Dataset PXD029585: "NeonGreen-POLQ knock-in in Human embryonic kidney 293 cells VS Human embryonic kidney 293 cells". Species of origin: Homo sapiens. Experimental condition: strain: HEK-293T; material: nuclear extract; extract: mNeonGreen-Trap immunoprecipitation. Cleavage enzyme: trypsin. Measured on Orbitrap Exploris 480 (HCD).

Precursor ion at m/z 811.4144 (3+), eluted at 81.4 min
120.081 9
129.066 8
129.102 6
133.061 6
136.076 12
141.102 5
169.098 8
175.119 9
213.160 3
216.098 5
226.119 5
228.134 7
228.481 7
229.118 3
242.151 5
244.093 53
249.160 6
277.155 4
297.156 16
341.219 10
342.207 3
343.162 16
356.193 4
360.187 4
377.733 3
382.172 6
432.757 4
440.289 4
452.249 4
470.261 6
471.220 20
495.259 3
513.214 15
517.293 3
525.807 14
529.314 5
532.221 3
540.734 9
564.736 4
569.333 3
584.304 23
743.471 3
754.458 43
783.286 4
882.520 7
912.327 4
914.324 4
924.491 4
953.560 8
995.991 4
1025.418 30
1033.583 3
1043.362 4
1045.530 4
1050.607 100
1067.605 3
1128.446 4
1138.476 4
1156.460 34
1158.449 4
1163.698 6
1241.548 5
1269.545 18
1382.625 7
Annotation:
175.119,y1
297.156,internal-PAQ
377.733,y6++
517.293,y9-NH3++
525.807,y9++
754.458,y6
882.520,y7
953.560,y8
1033.583,y9-NH3
1050.607,y9
1156.460,b11
1163.698,y10
1241.548,a12
1269.545,b12
1382.625,b13
Top hit: IEAAHCLACD[Dehydrated]M[Oxidation]LIPAQPQLLQR (0.15); or IEAAH[Oxidation]CLACD[Dehydrated]MLIPAQPQLLQR (0.15); or IE[Dehydrated]AAHCLACDM[Oxidation]LIPAQPQLLQR (0.10)
The fragments leave the site open.
Neutral mass: 2431.221 Da